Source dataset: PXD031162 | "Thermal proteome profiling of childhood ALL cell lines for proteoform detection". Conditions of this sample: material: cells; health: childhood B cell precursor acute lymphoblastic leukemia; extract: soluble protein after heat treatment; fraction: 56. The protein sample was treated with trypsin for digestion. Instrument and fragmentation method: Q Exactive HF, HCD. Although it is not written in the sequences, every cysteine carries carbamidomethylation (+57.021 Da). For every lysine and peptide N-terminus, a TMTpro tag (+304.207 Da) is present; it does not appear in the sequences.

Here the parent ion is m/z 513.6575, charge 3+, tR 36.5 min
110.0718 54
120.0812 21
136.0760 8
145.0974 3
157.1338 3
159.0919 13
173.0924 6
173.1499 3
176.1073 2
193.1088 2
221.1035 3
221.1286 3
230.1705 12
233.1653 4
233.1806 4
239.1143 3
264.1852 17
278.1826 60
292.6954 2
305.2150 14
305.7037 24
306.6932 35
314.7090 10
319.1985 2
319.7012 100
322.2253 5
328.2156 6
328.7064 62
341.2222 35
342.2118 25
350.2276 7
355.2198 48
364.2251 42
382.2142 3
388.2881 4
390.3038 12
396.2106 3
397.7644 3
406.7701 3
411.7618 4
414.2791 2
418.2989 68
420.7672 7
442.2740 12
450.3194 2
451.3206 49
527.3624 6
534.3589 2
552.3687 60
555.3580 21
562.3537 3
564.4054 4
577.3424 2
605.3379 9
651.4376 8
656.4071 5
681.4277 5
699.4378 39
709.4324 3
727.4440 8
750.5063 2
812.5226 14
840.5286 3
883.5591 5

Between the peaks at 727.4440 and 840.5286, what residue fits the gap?
The spacing comes out at 113.0846. That corresponds to leucine or isoleucine (L/I), residue mass 113.0841.

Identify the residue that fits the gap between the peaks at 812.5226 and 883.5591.
The match is alanine (A): gap 71.0365, residue mass 71.0371.

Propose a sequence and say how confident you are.
LHTALFTK
ID confidence: very strong

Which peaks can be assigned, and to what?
{"319.7012": "b3-18(2+)", "418.2989": "b1", "328.7064": "b3(2+)", "278.1826": "b2(2+)", "552.3687": "y2", "110.0718": "imm. H", "451.3206": "y1", "355.2198": "b4-18(2+)", "364.2251": "b4(2+)", "699.4378": "y3", "120.0812": "imm. F", "555.3580": "b2", "305.2150": "tag ion", "812.5226": "y4", "390.3038": "a1", "727.4440": "b4", "420.7672": "b5(2+)", "527.3624": "a2", "173.0924": "internal TA", "656.4071": "b3", "681.4277": "y3-18", "883.5591": "y5", "411.7618": "b5-18(2+)", "709.4324": "b4-18", "145.0974": "internal TA-28", "840.5286": "b5", "239.1143": "internal HT", "221.1035": "internal HT-18", "534.3589": "y2-18"}